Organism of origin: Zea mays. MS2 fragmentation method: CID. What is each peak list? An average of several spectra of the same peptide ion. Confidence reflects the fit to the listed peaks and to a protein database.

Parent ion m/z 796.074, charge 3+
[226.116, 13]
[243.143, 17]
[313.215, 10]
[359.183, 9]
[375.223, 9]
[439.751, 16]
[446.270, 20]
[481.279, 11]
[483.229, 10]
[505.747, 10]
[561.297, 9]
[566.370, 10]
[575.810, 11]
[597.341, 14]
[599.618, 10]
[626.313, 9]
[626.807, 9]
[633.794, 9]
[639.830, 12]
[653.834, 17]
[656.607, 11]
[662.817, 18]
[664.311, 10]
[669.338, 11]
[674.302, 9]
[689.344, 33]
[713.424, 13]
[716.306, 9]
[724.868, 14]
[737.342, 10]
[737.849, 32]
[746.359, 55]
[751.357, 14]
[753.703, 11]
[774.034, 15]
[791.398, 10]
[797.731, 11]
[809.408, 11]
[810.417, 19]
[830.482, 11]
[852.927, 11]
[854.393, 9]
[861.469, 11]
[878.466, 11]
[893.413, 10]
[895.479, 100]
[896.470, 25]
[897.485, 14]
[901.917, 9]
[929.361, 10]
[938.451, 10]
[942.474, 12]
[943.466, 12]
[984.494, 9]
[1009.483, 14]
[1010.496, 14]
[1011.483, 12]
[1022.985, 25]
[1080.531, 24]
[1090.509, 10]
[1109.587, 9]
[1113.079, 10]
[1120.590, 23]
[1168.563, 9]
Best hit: KISPSDAPVPQWAAEFDTWLK
Posterior probability: 90%
Chemical formula: C112H164N26O32
Monoisotopic mass: 2385.2005 Da
Backbone bonds with an ion: 7 of 20
Fragment assignments:
- internal PQ, 226.116
- y3, 446.270
- internal PQWA, 483.229
- y10^2, 633.794
- b12^2, 653.834
- b13^2, 689.344
- b14^2, 724.868
- y12-H2O^2, 737.342
- y12-NH3^2, 737.849
- y12^2, 746.359
- y6-H2O, 791.398
- y6, 809.408
- b9, 895.479
- b9 M+1, 896.470
- b9 M+2, 897.485
- y7, 938.451
- y8, 1009.483
- y8 M+1, 1010.496
- y8 M+2, 1011.483
- y9, 1080.531
- b11, 1120.590